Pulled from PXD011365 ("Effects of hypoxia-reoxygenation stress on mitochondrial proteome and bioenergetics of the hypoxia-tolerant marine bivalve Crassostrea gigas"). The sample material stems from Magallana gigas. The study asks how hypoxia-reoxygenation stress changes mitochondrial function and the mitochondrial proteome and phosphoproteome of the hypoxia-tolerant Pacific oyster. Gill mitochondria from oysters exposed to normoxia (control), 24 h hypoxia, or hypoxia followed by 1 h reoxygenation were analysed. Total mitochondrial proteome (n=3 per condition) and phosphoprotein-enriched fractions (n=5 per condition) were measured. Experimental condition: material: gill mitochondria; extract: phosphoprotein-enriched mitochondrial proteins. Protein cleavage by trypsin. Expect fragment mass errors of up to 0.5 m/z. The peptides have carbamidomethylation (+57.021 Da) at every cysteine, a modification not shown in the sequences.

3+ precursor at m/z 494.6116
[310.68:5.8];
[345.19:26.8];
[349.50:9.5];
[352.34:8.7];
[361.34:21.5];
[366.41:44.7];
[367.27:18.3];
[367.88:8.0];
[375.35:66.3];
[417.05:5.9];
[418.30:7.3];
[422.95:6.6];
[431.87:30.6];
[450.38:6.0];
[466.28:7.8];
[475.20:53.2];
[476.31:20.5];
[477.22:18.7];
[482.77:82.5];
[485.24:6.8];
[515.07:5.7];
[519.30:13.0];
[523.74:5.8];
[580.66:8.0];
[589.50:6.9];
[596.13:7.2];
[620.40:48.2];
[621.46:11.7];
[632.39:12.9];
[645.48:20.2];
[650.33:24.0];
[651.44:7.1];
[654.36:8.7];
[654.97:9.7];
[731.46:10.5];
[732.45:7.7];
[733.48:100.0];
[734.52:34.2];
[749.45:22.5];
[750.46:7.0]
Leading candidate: SSFINTVITTLTGK
ID confidence: firm
Runners-up: none close
Mods: none | Formula: C66H112N16O22 | Calculated monoisotopic mass: 1480.8137 Da | Explained intensity: 58% | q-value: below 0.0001 | Measured neutral mass: 1480.813 Da | Order taken from the database: F3-T6, T12-K14
Peak assignments:
310.68  y6++
366.41  b7-H2O++
375.35  b7++
418.30  y4
422.95  b8-H2O++
431.87  b8++
519.30  y5
589.50  b11++
620.40  y6
621.46  y6 isotope
632.39  b6-H2O
645.48  y12-H2O++
650.33  b6
651.44  b6 isotope
654.36  y12++
733.48  y7
734.52  y7 isotope
749.45  b7
750.46  b7 isotope